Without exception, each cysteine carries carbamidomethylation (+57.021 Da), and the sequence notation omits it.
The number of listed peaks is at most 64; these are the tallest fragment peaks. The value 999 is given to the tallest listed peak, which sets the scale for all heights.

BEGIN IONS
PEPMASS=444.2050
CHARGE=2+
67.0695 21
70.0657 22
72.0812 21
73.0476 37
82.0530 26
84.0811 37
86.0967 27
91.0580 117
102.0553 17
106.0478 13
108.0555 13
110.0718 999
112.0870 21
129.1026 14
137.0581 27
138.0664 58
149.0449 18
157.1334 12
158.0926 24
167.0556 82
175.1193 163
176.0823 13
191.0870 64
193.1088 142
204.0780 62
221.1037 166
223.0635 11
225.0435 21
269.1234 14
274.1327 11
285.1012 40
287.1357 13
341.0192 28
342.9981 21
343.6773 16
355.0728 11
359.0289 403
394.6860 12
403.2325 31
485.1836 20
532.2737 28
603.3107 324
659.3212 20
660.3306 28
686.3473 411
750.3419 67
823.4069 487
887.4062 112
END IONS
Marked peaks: y1 +R at 175.1193, y3 +VE at 403.2325, y4 +E at 532.2737, y5 +A at 603.3107, y6 +M[+15.9949] at 750.3419, b2 +HM[+15.9949] at 285.1012, b4 +AE at 485.1836, y1-NH3 at 158.0926, y2-NH3 at 287.1357, y6-CH4SO at 686.3473, b2-CH4SO at 221.1037, p at 887.4062, V immonium at 72.0812, E immonium at 102.0553, H immonium at 110.0718, R-NH3 immonium at 112.0870
Interpretation: HM[+15.9949]AEVER
Estimated probability: 99%
Could also be: none
Modified residues: oxidation on M2 | Precursor mass error: -1.4 ppm | Intensity explained: 57% | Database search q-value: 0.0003 | Species: Streptomyces rimosus | Neutral mass: 886.395 Da

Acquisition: Origin (species): Streptomyces rimosus subsp. rimosus. The protease here was trypsin. The measurements were made on Q Exactive HF. Fragment m/z values are singly charged equivalents where a charge could be assigned, and as recorded otherwise.